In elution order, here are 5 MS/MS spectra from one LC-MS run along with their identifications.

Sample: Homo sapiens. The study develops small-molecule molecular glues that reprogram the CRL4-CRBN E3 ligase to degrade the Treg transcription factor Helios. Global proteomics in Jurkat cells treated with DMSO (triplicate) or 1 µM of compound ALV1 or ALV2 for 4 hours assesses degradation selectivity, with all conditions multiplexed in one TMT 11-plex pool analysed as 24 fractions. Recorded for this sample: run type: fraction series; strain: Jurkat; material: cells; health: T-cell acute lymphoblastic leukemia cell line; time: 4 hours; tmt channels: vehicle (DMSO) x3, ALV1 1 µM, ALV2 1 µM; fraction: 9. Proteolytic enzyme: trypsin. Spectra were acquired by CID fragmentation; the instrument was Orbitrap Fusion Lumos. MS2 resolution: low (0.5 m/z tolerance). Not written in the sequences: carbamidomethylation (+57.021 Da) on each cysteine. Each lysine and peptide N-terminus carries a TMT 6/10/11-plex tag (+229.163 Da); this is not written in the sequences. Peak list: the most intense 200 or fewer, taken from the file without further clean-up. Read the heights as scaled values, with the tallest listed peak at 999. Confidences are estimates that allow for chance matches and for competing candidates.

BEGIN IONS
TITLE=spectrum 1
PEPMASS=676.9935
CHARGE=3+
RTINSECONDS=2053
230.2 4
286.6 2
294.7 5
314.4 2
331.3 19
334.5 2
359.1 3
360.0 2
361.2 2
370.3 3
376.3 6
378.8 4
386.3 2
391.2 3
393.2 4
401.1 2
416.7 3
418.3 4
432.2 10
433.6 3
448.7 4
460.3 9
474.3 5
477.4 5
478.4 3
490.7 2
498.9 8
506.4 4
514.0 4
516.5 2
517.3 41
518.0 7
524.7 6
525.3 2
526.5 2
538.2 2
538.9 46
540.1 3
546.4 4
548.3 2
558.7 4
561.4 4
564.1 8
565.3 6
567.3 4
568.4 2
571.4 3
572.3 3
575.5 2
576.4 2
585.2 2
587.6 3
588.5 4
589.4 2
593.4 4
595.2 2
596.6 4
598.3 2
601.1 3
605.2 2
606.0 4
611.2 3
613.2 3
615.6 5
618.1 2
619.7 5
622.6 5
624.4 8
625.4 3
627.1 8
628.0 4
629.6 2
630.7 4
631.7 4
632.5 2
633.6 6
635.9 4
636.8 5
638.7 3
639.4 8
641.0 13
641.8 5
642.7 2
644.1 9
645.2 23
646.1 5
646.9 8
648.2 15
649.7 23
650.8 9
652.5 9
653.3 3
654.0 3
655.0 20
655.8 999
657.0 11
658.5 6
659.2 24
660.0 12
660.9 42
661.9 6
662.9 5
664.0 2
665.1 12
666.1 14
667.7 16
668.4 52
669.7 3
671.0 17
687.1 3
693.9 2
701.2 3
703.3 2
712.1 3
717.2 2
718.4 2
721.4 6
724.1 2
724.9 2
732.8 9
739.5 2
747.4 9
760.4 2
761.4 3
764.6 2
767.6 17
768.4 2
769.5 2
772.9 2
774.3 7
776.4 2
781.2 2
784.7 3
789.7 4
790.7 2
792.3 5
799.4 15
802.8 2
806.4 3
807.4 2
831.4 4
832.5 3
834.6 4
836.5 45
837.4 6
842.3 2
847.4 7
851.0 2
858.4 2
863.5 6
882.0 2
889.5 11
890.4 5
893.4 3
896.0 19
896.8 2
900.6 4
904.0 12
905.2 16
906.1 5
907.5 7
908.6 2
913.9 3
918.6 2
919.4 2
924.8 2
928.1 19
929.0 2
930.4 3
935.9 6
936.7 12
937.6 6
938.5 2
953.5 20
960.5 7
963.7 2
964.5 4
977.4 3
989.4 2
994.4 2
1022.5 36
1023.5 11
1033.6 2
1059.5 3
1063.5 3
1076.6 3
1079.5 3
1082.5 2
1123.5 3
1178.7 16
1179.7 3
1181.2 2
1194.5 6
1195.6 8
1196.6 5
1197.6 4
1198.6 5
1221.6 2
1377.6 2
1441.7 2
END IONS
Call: SDRPVYEGPSM[Oxidation]FGGER (90%)
Fragment assignments: b7++ 538.9; b10++ 659.2; b4-NH3 668.4

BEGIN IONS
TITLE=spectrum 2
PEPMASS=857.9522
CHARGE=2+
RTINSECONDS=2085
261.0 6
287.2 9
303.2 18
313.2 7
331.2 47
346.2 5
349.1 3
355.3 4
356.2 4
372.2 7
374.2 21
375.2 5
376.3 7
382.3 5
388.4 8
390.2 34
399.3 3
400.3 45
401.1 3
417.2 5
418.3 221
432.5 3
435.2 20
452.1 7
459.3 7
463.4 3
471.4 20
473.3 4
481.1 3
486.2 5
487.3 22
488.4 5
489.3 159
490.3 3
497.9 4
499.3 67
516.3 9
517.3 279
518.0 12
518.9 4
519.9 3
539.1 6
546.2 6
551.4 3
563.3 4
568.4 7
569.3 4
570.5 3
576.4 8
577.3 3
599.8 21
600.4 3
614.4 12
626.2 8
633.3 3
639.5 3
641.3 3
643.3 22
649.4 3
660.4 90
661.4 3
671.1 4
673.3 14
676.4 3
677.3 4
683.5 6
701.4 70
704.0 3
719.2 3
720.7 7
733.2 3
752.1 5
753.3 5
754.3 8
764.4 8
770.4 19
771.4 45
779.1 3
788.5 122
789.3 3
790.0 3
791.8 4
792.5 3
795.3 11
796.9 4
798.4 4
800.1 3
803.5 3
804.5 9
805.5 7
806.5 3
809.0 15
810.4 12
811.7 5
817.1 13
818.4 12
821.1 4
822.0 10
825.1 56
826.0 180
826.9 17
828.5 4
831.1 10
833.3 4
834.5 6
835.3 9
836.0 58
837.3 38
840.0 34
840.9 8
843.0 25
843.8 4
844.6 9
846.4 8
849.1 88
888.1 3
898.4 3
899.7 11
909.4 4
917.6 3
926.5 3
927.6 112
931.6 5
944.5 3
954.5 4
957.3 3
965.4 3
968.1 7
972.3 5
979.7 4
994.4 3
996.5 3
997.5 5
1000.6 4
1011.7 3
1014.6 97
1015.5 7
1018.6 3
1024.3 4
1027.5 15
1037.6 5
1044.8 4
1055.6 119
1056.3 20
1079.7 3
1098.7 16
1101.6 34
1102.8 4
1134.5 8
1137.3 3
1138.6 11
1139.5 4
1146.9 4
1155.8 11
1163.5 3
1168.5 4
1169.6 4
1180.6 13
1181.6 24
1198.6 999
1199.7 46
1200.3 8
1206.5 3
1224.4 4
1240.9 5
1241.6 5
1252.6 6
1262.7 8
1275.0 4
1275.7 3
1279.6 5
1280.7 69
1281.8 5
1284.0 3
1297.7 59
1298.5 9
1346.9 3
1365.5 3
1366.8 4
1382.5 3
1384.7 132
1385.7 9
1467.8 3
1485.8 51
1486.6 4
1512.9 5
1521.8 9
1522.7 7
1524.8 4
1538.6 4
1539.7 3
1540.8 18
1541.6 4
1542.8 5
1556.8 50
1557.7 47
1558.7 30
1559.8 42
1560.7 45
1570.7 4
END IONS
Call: TSVPSPEQPQPYR (99%)
Fragment assignments: y5 660.4; y6 788.5; y8 1014.6; y9 1101.6; y10 1198.6; y10++ 599.8; y11 1297.7; y12 1384.7; b1 331.2; b2 418.3; b3 517.3; b5 701.4; b7 927.6; b8 1055.6; y5-NH3 643.3; y6-NH3 771.4; y10-NH3 1181.6; b2-H2O 400.3; b3-H2O 499.3; a2 390.2; a3 489.3; precursor-H2O++ 849.1; y5 13C 661.4; y6 13C 789.3; y8 13C 1015.5; y9 13C 1102.8; y10 13C 1199.7; y11 13C 1298.5; y12 13C 1385.7

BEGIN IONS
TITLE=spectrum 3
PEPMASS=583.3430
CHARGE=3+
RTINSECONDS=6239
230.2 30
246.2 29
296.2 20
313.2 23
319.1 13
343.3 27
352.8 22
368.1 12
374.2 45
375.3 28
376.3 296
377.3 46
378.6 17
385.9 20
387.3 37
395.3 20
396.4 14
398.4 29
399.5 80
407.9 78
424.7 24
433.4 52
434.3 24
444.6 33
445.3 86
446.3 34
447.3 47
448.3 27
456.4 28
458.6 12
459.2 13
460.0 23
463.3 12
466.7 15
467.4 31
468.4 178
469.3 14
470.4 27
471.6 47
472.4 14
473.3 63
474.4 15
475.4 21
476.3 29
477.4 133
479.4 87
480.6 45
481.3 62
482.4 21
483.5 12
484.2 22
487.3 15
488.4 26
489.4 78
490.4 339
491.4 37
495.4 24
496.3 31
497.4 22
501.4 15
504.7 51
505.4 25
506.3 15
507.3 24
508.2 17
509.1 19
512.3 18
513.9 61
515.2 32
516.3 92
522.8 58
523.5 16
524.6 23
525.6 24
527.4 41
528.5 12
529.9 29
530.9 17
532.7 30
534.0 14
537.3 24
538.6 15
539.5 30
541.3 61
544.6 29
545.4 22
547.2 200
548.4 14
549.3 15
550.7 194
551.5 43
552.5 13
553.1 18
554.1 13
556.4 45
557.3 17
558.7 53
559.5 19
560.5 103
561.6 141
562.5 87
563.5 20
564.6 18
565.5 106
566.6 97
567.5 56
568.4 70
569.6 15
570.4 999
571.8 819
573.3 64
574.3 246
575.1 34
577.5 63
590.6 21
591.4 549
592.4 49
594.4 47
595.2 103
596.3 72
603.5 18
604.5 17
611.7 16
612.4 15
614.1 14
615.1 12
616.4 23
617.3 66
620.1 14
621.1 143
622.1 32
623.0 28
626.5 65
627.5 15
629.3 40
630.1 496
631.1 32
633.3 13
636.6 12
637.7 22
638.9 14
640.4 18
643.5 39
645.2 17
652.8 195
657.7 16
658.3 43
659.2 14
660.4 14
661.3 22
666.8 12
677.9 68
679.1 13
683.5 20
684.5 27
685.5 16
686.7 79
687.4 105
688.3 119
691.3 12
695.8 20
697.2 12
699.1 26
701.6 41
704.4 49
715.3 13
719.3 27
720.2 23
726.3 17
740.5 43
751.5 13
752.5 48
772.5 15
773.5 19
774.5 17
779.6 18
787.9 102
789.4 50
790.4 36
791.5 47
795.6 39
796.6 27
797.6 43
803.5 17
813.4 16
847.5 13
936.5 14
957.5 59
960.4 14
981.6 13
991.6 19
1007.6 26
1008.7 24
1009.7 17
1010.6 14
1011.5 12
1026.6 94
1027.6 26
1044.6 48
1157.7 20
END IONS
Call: ILAVNGCSITNK (99%)
Fragment assignments: y1 376.3; y2 490.4; y3 591.4; y4 704.4; y5 791.5; y8++ 561.6; b1 343.3; b2 456.4; b3 527.4; b4 626.5; b5 740.5; b6 797.6; b7 957.5; b7++ 479.4; b8 1044.6; b10++ 630.1; y3-NH3 574.3; b8-H2O 1026.6; b9-H2O++ 570.4; b10-H2O++ 621.1; y1 13C 377.3; y2 13C 491.4; b3 13C 528.5; y3 13C 592.4; b4 13C 627.5; b8-H2O 13C 1027.6

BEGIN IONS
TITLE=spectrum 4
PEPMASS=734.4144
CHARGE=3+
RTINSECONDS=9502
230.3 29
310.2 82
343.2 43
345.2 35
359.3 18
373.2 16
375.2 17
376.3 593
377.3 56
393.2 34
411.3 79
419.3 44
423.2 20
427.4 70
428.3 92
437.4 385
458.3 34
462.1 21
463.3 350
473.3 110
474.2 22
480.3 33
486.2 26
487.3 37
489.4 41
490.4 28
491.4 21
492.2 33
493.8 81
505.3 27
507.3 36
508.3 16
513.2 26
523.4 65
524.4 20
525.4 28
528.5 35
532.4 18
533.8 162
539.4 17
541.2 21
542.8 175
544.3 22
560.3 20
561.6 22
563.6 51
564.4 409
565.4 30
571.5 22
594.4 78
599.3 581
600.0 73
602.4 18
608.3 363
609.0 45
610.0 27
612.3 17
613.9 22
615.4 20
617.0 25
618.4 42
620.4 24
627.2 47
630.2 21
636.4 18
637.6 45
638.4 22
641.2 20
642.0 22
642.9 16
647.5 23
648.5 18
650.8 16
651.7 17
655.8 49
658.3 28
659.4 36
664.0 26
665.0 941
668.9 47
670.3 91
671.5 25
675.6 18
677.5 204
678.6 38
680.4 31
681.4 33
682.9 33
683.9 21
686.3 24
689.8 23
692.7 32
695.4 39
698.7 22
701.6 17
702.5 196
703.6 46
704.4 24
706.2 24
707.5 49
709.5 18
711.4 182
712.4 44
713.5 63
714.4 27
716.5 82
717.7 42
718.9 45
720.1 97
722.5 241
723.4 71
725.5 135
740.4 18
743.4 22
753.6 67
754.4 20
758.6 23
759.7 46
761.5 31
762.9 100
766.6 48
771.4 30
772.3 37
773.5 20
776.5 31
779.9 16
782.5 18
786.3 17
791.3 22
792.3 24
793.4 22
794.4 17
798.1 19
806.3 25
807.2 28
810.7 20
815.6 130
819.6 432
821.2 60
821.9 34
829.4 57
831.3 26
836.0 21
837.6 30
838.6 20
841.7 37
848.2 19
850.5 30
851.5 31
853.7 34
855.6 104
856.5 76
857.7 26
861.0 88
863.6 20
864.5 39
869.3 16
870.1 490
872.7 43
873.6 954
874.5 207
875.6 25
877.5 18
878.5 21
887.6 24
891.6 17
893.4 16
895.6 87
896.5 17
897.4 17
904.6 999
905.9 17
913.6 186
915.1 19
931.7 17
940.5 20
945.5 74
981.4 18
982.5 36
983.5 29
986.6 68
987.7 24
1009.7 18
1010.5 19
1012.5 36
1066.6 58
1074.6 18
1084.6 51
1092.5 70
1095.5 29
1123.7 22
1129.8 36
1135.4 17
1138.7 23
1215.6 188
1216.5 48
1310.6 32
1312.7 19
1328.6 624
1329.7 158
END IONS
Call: IPNGENETMIPVLTSK (99%)
Fragment assignments: y1 376.3; y2 463.3; y3 564.4; y4 677.5; y5 776.5; y6 873.6; y6++ 437.4; y7 986.6; y7++ 493.8; b1 343.2; b8 1084.6; b8++ 542.8; b9 1215.6; b9++ 608.3; b10 1328.6; b10++ 665.0; b12++ 762.9; b13++ 819.6; b14++ 870.1; b15++ 913.6; y6-H2O 855.6; y13-H2O++ 815.6; b8-H2O++ 533.8; b9-H2O++ 599.3; b14-H2O++ 861.0; b15-H2O++ 904.6; y11-H2O++ or b5-H2O 722.5; y1 13C 377.3; y3 13C 565.4; y4 13C 678.6; y6 13C 874.5; y7 13C 987.7; b9 13C 1216.5; b10 13C 1329.7

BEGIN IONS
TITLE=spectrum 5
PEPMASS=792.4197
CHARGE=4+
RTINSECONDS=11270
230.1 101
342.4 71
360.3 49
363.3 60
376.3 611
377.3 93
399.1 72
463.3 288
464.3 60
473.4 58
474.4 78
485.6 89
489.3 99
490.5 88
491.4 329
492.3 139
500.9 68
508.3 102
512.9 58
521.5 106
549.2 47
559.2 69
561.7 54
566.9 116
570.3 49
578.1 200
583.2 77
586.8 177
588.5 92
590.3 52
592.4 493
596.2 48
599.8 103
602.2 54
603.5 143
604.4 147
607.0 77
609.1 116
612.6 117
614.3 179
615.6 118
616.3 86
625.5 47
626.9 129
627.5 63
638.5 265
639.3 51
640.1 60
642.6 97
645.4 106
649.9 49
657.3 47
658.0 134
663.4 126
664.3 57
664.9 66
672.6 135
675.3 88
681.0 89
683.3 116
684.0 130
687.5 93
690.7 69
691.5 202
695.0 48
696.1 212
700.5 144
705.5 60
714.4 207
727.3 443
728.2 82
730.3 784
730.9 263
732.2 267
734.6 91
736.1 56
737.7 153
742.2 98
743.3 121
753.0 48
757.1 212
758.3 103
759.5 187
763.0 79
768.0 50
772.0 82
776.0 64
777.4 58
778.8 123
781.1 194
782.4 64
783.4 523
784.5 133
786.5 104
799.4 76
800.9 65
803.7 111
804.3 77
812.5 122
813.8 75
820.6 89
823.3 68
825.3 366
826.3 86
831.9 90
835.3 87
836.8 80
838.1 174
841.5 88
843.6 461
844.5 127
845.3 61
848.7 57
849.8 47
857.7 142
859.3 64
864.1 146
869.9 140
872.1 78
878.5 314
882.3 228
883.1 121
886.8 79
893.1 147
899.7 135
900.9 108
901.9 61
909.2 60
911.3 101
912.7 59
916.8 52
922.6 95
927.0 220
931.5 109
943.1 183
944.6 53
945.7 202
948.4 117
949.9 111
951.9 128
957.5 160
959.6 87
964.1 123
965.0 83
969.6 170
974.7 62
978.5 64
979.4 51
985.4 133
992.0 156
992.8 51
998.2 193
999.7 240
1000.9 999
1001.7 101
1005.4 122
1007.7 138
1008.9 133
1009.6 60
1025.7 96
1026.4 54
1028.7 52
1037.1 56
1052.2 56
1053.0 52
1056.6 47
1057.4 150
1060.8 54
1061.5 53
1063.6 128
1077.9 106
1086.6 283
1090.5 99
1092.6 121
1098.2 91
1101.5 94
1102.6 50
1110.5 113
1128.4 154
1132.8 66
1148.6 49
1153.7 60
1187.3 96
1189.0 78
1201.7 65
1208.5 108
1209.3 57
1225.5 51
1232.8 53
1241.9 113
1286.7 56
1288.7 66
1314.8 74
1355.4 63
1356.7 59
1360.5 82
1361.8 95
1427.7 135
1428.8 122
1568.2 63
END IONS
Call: QLVLQTGALVLSDNGICCIDEFDK (99%)
Fragment assignments: y1 376.3; y2 491.4; y3 638.5; y5 882.3; y15++ 1007.7; y18++ 1128.4; b3 570.3; b6 912.7; b7 969.6; b9 1153.7; b12++ 727.3; b14++ 841.5; b18++ 1086.6; y1 13C 377.3; y2 13C 492.3; y3 13C 639.3